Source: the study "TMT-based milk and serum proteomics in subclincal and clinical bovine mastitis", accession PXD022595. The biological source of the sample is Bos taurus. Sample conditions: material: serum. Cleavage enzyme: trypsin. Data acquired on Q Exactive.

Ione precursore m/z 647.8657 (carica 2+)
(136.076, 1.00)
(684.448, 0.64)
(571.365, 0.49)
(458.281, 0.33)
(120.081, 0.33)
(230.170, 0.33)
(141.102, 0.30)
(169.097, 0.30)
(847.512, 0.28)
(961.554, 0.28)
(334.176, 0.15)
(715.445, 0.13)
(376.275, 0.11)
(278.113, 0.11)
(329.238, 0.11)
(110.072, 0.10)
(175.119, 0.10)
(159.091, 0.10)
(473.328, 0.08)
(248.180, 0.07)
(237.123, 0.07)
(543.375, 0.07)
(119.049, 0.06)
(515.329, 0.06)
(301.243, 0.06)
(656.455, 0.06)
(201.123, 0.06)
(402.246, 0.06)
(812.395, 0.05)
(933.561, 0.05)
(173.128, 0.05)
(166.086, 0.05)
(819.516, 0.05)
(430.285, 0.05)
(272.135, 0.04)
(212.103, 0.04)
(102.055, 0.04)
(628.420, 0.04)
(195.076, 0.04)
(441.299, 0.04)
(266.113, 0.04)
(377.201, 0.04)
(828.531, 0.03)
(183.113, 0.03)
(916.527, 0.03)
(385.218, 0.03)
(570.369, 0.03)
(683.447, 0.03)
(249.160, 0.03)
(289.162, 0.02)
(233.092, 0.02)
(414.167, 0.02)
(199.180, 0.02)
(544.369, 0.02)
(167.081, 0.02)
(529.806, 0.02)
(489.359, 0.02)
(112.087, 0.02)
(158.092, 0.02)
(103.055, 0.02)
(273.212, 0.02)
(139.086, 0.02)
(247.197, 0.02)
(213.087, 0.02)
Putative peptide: [TMT6plex]-VELLYNPAF
Posterior probability: 0.99
Runners-up: n/a
Modified residues: a TMT 6/10/11-plex tag on the N-terminus
Calculated mass: 1293.7172 Da
Share of listed intensity explained: 73%
Source protein: Complement C3 (C3, Q2UVX4)
Location: 863-871
Neutral mass: 1293.717 Da
Order not shown by the fragments: none
Assignments: 166.086 = y1; 237.123 = y2; 334.176 = y3; 329.238 = b1; 458.281 = b2; 571.365 = b3; 684.448 = b4; 847.512 = b5; 961.554 = b6; 301.243 = a1; 430.285 = a2; 656.455 = a4; 819.516 = a5; 933.561 = a6; 141.102 = internal-PA-CO; 169.097 = internal-PA; 212.103 = internal-NP; 278.113 = internal-YN; 102.055 = imm. E; 120.081 = imm. F; 136.076 = imm. Y; 230.170 = tag ion